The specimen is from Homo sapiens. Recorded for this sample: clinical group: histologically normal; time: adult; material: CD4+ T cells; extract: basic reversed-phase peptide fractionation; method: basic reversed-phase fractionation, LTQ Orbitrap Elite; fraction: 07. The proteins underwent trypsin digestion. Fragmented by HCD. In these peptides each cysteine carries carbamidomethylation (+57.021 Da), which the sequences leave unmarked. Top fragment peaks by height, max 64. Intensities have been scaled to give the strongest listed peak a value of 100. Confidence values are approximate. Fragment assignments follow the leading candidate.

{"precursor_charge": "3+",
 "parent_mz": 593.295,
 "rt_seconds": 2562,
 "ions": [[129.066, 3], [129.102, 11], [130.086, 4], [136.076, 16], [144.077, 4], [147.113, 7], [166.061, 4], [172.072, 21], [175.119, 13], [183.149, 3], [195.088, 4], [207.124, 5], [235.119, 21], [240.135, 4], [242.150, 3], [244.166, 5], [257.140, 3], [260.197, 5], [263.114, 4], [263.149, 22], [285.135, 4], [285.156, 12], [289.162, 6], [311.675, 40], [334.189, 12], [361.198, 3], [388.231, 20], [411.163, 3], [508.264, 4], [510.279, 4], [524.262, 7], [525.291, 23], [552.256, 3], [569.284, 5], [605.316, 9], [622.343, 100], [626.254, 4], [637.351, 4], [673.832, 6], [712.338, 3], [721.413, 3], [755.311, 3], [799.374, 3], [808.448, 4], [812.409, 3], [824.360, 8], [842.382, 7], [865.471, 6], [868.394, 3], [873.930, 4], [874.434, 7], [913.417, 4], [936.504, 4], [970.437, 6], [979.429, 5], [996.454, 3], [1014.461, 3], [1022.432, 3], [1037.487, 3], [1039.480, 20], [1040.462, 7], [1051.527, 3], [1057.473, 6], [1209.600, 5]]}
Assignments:
y1	175.119
y2	289.162
y3	388.231
y4	525.291
y4(2+)	263.149
y5	622.343
y5(2+)	311.675
y6	721.413
y7	808.448
y8	865.471
y9	936.504
y10	1051.527
y12	1209.600
y13(2+)	673.832
b1	172.072
b2	285.156
b4	569.284
b7	842.382
b8	913.417
b9	970.437
b10	1057.473
y4-17	508.264
y5-17	605.316
b4-17	552.256
a1	144.077
int(AG)	129.066
int(HG)	195.088
int(PH-28)	207.124
int(PH)	235.119
int(FH-28)	257.140
int(FH)	285.135
int(VPH)	334.189
int(HGTD)	411.163
Best hit: [Carbamyl]-QLFHGTDAGSVPHVNR
Certainty: 99%
Runners-up: none in contention
Modifications: carbamylation on the N-terminus
Molecular formula: C76H116N26O24
Explained intensity: 70%
Backbone bonds with an ion: 14 of 15
Taxon: Homo sapiens
Neutral mass: 1776.863 Da
Order not fixed by the main ion series: G5-T6